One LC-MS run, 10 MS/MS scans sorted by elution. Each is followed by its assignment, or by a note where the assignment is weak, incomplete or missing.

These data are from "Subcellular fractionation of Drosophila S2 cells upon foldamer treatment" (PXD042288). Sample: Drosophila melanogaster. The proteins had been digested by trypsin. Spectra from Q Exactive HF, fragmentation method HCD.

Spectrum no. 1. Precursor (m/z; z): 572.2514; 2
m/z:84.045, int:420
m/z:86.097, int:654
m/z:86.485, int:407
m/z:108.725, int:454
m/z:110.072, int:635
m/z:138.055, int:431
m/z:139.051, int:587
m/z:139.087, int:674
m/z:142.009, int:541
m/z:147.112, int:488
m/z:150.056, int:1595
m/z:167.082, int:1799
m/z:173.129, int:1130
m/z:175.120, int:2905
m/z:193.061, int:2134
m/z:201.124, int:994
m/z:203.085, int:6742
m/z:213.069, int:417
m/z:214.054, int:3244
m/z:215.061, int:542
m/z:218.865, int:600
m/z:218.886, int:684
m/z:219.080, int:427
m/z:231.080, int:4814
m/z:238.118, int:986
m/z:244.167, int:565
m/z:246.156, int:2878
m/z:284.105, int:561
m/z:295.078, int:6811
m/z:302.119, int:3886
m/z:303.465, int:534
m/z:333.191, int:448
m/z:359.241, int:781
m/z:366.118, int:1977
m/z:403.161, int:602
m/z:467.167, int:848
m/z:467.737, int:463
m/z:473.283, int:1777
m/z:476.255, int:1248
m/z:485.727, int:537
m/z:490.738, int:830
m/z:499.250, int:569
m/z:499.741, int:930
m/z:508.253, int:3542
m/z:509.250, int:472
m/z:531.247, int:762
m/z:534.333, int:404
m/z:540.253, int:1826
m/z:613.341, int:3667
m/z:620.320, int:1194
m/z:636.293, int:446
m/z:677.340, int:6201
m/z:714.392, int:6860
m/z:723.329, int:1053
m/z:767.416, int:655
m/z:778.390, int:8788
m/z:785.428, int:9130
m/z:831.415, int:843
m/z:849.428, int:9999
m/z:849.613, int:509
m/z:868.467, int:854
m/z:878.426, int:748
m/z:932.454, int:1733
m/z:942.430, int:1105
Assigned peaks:
175.120: y(1)
246.156: y(2)
359.241: y(3)
473.283: y(4)
620.320: y(5)
677.340: y(6)
778.390: y(7)
849.428: y(8)
295.078: b(2)
366.118: b(3)
467.167: b(4)
613.341: y(6)-CH4SO
714.392: y(7)-CH4SO
785.428: y(8)-CH4SO
831.415: y(8)-H2O
540.253: precursor-CH4SO++
86.097: immonium L/I
Top candidate: MM[Dioxidation]ATGM[Oxidation]NIAR
Chance of being right: 55%
Competing matches: M[Dioxidation]MATGM[Oxidation]NIAR 35%
Source protein: Pyruvate kinase (Pyk, O62619)

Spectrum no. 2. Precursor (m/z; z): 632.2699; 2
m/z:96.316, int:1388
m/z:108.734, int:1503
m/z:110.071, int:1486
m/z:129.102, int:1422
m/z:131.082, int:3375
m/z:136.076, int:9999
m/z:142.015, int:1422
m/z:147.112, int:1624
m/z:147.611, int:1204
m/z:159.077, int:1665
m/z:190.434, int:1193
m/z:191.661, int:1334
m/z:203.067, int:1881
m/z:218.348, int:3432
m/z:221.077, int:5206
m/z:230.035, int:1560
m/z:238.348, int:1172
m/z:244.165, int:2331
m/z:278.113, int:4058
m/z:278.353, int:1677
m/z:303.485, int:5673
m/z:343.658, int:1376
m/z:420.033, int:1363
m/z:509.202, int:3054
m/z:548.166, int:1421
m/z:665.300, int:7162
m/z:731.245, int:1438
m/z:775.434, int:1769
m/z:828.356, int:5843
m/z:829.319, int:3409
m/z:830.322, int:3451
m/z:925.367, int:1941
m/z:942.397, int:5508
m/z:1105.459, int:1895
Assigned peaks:
147.112: y(1)
509.202: y(4)
665.300: y(6)
828.356: y(7)
942.397: y(8)
1105.459: y(9)
159.077: b(2)
129.102: y(1)-H2O
925.367: y(8)-NH3
131.082: a(2)
278.113: YN internal
136.076: immonium Y
Top candidate: SAYNYGVC[+58.0055]NSK
Chance of being right: 90%

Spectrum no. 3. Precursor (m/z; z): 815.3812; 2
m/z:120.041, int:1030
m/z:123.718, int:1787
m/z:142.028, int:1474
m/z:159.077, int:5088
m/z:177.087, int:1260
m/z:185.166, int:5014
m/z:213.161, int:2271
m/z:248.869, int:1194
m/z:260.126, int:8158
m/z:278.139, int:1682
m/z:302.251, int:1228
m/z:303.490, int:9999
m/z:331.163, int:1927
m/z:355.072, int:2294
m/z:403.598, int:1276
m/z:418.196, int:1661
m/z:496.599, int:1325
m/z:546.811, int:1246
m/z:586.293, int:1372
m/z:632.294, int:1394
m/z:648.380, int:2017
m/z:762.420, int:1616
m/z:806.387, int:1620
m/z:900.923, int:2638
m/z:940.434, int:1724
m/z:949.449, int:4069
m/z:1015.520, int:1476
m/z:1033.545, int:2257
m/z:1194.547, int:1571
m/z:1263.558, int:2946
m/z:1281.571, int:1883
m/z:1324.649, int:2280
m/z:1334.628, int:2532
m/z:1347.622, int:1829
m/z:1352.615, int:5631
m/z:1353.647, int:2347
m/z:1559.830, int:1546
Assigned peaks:
177.087: y(2)
278.139: y(3)
213.161: b(2)
648.380: b(6)
762.420: b(8)
1033.545: b(11)
1194.547: b(12)
1281.571: b(13)
1352.615: b(14)
159.077: y(2)-H2O
260.126: y(3)-H2O
331.163: y(4)-H2O
418.196: y(5)-H2O
1015.520: b(11)-H2O
1263.558: b(13)-H2O
632.294: b(13)-H2O++
1334.628: b(14)-H2O
185.166: a(2)
806.387: precursor-H2O++
Top candidate: VLGQLHGGPSSC[+58.0055]SATGT
Chance of being right: 90%
Source protein: Protease 1 (P15636)

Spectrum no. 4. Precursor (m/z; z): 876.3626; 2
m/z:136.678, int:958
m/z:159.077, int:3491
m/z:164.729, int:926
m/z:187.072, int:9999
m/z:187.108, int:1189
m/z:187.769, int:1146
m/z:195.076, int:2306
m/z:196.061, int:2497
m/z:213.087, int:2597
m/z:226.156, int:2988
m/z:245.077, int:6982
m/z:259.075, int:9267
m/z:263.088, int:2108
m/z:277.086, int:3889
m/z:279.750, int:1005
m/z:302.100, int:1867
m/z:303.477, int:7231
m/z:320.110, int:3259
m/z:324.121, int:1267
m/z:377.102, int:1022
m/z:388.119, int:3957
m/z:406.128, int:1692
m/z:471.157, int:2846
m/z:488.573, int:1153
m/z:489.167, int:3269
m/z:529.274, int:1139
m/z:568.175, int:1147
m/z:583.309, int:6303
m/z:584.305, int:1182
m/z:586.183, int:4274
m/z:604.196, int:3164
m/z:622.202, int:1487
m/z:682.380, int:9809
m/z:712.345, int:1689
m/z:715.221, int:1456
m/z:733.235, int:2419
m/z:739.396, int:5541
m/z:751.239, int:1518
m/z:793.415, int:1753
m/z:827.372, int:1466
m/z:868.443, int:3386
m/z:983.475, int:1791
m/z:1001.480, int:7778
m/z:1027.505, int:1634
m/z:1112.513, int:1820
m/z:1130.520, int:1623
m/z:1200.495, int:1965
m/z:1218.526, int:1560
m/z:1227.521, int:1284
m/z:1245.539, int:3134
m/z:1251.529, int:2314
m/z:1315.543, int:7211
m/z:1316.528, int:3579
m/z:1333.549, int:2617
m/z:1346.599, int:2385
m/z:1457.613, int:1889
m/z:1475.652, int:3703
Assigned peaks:
263.088: y(2)
320.110: y(3)
1001.480: y(9)
1130.520: y(10)
1245.539: y(11)
1346.599: y(12)
1475.652: y(13)
277.086: b(2)
406.128: b(3)
622.202: b(5)
751.239: b(6)
1218.526: b(10)
1333.549: b(11)
245.077: y(2)-H2O
302.100: y(3)-H2O
983.475: y(9)-H2O
1112.513: y(10)-H2O
1457.613: y(13)-H2O
213.087: b(2)-CH4SO
259.075: b(2)-H2O
388.119: b(3)-H2O
489.167: b(4)-H2O
604.196: b(5)-H2O
733.235: b(6)-H2O
1200.495: b(10)-H2O
1315.543: b(11)-H2O
1316.528: b(11)-NH3
159.077: GE-CO internal
187.072: GE internal
226.156: PK internal
583.309: PKIED internal
682.380: PKIEDV internal
Top candidate: EM[Oxidation]ETDEPKIEDVGED
Chance of being right: 99%
Modifications: oxidation on M2 | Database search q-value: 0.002 | Source protein: Heat shock protein 83 (Hsp83, P02828)

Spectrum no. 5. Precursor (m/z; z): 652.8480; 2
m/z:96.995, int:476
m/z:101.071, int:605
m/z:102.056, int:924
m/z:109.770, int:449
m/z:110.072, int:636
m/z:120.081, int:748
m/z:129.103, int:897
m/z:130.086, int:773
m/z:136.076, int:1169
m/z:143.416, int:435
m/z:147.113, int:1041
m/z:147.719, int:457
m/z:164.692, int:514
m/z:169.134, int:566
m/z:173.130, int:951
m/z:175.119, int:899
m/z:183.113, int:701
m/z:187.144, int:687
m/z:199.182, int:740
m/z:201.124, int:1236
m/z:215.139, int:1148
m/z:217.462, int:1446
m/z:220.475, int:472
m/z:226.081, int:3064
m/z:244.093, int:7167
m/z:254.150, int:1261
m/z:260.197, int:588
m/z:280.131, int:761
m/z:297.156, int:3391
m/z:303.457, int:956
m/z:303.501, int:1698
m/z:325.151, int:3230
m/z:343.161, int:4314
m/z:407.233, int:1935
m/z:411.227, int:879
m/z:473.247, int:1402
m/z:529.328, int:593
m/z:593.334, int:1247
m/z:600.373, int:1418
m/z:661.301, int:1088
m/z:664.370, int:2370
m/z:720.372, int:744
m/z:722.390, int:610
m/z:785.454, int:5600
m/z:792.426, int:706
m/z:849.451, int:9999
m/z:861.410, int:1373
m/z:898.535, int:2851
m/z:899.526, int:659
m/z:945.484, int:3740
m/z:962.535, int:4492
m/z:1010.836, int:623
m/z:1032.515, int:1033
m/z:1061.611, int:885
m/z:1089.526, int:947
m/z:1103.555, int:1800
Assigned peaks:
147.113: y(1)
260.197: y(2)
407.233: y(3)
593.334: y(5)
664.370: y(6)
792.426: y(7)
849.451: y(8)
962.535: y(9)
1061.611: y(10)
244.093: b(2)
343.161: b(3)
129.103: y(1)-H2O
130.086: y(1)-NH3
600.373: y(6)-CH4SO
785.454: y(8)-CH4SO
898.535: y(9)-CH4SO
226.081: b(2)-H2O
325.151: b(3)-H2O
102.056: a(1)
101.071: immonium Q
Top candidate: ENVLGQASVM[Oxidation]LK
Chance of being right: 99%
Modifications: oxidation on M10 | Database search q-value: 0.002 | Source protein: Phosphoglucomutase 1 (Pgm1, Q9VUY9)

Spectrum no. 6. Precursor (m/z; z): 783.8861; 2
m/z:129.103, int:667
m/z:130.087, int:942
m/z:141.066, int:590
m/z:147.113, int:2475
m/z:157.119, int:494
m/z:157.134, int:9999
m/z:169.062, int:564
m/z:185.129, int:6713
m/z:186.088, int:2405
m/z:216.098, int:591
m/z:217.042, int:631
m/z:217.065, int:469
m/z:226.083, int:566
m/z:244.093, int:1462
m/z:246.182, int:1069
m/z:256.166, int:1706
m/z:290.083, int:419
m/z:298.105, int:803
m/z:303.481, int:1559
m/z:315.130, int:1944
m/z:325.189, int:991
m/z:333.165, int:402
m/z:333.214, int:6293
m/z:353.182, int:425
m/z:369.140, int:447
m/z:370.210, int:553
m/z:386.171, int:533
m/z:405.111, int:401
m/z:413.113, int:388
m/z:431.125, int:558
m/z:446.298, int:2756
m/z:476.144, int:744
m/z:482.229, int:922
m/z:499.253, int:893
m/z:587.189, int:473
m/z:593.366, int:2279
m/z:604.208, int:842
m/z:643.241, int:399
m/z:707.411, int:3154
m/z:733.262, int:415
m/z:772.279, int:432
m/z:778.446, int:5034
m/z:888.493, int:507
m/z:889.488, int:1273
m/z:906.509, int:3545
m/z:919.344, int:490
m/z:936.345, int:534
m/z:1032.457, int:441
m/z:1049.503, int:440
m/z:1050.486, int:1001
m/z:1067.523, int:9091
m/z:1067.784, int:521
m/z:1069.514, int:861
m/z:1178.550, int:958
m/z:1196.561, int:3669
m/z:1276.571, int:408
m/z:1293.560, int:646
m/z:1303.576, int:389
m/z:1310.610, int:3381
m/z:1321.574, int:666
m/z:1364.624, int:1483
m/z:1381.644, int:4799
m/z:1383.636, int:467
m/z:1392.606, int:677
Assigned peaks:
147.113: y(1)
246.182: y(2)
333.214: y(3)
446.298: y(4)
593.366: y(5)
707.411: y(6)
778.446: y(7)
906.509: y(8)
1067.523: y(9)
1196.561: y(10)
1310.610: y(11)
1381.644: y(12)
185.129: b(2)
256.166: b(3)
370.210: b(4)
499.253: b(5)
129.103: y(1)-H2O
130.087: y(1)-NH3
888.493: y(8)-H2O
889.488: y(8)-NH3
1049.503: y(9)-H2O
1050.486: y(9)-NH3
1178.550: y(10)-H2O
1364.624: y(12)-NH3
353.182: b(4)-NH3
482.229: b(5)-NH3
643.241: b(6)-NH3
1303.576: b(12)-NH3
157.134: a(2)
186.088: AN internal
216.098: NE-CO internal
226.083: NE-H2O internal
244.093: NE internal
290.083: C[+58.0055]Q internal
315.130: ANE internal
405.111: NEC[+58.0055] internal
476.144: ANEC[+58.0055] internal
Top candidate: AIANEC[+58.0055]QANFISVK as its M+1 isotope
Chance of being right: 90%

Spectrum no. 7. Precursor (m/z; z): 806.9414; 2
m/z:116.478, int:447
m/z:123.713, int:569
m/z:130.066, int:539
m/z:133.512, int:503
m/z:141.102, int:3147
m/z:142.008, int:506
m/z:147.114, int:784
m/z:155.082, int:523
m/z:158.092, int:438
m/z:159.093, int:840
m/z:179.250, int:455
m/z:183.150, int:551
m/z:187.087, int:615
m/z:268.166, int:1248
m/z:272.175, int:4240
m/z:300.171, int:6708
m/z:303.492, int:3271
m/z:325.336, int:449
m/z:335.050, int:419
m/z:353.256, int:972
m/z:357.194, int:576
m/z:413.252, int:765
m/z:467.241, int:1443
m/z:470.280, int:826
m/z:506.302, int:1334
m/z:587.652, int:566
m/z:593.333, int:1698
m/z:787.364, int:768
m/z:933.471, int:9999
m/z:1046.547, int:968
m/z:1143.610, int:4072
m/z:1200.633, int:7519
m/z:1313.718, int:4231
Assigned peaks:
147.114: y(1)
506.302: y(4)
593.333: y(5)
933.471: y(8)
467.241: y(8)++
1046.547: y(9)
1143.610: y(10)
1200.633: y(11)
1313.718: y(12)
300.171: b(2)
413.252: b(3)
470.280: b(4)
272.175: a(2)
155.082: GP internal
268.166: LGP internal
357.194: WLG internal
159.093: immonium W
Top candidate: IWLGPLPQDSPYVK
Chance of being right: 99%
Modifications: none | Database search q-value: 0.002

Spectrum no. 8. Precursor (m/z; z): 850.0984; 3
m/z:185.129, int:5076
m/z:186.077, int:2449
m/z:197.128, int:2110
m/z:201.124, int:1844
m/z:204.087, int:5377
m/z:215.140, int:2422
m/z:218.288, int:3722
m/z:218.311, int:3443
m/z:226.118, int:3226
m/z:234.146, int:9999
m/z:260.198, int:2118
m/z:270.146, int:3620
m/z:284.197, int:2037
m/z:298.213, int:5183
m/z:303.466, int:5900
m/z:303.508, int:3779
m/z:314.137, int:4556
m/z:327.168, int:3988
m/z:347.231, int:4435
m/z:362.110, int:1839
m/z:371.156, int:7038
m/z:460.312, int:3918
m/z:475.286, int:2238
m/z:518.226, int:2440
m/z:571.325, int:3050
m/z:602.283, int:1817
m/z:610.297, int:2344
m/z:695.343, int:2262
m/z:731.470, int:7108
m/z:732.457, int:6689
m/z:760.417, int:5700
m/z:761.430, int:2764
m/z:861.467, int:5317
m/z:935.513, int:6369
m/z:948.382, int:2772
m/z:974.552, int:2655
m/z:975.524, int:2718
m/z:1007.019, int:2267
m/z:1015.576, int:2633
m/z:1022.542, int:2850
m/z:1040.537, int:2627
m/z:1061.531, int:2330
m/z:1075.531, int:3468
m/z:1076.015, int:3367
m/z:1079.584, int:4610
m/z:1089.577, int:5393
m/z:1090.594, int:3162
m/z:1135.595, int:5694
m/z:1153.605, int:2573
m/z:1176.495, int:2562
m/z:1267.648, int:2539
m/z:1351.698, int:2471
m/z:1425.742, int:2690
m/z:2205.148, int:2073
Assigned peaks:
260.198: y(2)
475.286: y(4)
760.417: y(7)
861.467: y(8)
974.552: y(9)
1089.577: y(10)
1075.531: y(19)++
185.129: b(2)
298.213: b(3)
284.197: ALV internal
Top candidate: LALVVEGRDDM[Oxidation]ELDLTGDLSQLK as its M+2 isotope
Chance of being right: 90%
Modifications: oxidation on M11 | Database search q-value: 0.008 | Source protein: Rho GDP-dissociation inhibitor 3 (RhoGDI, Q9VW59)

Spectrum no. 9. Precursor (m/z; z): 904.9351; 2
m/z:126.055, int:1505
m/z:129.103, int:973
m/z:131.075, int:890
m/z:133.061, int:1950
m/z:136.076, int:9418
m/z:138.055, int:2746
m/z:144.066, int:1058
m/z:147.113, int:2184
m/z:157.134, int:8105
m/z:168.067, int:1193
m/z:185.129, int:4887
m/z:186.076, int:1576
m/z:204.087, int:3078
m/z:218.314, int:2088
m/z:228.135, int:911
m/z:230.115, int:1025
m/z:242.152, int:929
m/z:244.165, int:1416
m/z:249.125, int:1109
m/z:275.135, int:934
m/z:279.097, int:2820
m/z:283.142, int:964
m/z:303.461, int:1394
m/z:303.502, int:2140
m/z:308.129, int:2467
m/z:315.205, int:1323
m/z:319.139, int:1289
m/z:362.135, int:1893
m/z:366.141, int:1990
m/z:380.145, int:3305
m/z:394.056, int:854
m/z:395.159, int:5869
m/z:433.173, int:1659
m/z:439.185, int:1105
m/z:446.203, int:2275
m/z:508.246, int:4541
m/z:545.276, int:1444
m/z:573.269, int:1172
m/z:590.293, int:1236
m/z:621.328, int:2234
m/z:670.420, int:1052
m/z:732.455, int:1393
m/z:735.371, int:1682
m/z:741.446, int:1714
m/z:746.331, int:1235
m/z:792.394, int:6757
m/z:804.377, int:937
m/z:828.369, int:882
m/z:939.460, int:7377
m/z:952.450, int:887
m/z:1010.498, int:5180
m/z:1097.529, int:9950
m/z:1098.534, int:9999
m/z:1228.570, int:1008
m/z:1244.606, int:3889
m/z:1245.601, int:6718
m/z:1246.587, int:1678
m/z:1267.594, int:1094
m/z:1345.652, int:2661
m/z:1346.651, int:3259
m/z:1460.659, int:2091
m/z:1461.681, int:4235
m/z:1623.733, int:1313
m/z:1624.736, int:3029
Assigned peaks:
147.113: y(1)
308.129: y(2)
395.159: y(3)
508.246: y(4)
621.328: y(5)
735.371: y(6)
792.394: y(7)
939.460: y(8)
1010.498: y(9)
1097.529: y(10)
1244.606: y(11)
1345.652: y(12)
1460.659: y(13)
1623.733: y(14)
185.129: b(2)
129.103: y(1)-H2O
157.134: a(2)
228.135: NI internal
249.125: TF internal
279.097: YD internal
319.139: FGN internal
362.135: LSC[+58.0055] internal
380.145: YDT internal
136.076: immonium Y
1098.534: y(10) isotope
1245.601: y(11) isotope
1346.651: y(12) isotope
1624.736: y(14) isotope
Top candidate: AIYDTFSAFGNILSC[+58.0055]K as its M+1 isotope
Chance of being right: 90%
Source protein: Polyadenylate-binding protein (pAbp, P21187)

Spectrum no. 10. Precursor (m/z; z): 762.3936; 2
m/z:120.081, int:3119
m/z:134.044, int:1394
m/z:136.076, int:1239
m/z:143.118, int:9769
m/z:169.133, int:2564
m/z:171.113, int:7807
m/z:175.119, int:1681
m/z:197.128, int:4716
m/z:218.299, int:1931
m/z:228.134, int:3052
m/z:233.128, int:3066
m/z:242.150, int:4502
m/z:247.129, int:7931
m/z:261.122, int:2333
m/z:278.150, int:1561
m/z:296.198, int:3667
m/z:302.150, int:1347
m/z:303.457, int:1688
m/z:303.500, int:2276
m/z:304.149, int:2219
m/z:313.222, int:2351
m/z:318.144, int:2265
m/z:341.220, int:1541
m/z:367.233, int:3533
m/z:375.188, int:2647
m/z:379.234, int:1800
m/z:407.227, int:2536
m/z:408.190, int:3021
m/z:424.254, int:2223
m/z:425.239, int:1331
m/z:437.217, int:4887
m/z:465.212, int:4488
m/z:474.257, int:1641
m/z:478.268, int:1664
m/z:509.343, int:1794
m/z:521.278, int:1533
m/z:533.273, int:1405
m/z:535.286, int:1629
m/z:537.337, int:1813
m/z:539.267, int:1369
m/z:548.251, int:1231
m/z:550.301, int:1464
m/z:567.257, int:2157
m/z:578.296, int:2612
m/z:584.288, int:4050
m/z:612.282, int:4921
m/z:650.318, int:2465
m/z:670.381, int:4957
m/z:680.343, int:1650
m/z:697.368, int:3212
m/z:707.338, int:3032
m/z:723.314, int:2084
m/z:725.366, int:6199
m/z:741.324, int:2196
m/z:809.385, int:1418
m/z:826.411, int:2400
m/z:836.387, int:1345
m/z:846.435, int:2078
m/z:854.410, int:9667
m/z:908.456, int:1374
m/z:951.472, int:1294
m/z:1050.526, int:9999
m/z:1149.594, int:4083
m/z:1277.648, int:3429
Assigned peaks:
134.044: y(1)
247.129: y(2)
304.149: y(3)
375.188: y(4)
474.257: y(5)
670.381: y(7)
302.150: b(3)
465.212: b(4)
612.282: b(5)
725.366: b(6)
854.410: b(7)
951.472: b(8)
1050.526: b(9)
1149.594: b(10)
1277.648: b(12)
836.387: b(7)-H2O
437.217: a(4)
584.288: a(5)
697.368: a(6)
826.411: a(7)
228.134: VAG internal
242.150: AGL internal
296.198: PVV internal
318.144: GPY internal
341.220: VAGL internal
367.233: PVVA internal
408.190: PYF internal
424.254: PVVAG internal
425.239: EPVV internal
521.278: PYFI internal
537.337: PVVAGL internal
650.318: PYFIE internal
120.081: immonium F
136.076: immonium Y
Top candidate: FGPYFIEPVVAGLD
Chance of being right: 99%
Modifications: none | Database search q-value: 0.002 | Source protein: Proteasome subunit beta type-3 (Prosbeta3, Q9XYN7)